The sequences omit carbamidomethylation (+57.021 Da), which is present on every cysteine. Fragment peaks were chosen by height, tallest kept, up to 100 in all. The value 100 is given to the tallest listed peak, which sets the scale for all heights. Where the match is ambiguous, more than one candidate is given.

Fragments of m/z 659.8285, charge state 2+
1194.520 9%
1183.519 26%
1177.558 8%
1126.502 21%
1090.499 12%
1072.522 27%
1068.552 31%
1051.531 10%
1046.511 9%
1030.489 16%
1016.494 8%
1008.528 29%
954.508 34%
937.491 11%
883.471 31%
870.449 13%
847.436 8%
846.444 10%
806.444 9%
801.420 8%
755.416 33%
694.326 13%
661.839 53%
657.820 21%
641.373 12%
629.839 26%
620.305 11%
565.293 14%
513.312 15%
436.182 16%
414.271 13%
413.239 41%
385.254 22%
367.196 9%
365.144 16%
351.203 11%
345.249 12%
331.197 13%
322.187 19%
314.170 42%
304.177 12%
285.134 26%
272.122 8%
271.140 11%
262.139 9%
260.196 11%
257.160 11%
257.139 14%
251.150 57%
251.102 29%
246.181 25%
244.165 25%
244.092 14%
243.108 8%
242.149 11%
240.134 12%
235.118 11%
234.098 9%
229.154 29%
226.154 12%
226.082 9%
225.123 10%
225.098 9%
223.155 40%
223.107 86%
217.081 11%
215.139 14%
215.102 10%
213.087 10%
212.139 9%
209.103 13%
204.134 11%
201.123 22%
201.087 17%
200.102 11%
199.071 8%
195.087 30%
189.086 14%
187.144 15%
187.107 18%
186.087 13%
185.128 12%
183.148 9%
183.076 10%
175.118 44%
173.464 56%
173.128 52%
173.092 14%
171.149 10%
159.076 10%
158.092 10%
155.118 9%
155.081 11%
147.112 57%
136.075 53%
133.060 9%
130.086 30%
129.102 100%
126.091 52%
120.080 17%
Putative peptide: SYNAQNQQRPL, very high
Modifications: none | Calculated monoisotopic mass: 1317.6426 Da | Explained intensity: 22% | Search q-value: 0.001 | Measured neutral mass: 1317.642 Da | Termini: one end was not made by the enzyme
Identified fragments: 229.154 is y2; 385.254 is y3; 513.312 is y4; 641.373 is y5; 755.416 is y6; 883.471 is y7; 954.508 is y8; 1068.552 is y9; 251.102 is b2; 365.144 is b3; 436.182 is b4; 1090.499 is b9; 937.491 is y8-NH3; 1051.531 is y9-NH3; 223.107 is a2; 136.075 is immonium Y

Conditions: Proteins were cut into peptides with trypsin. How were the spectra acquired? On Orbitrap Fusion, using HCD.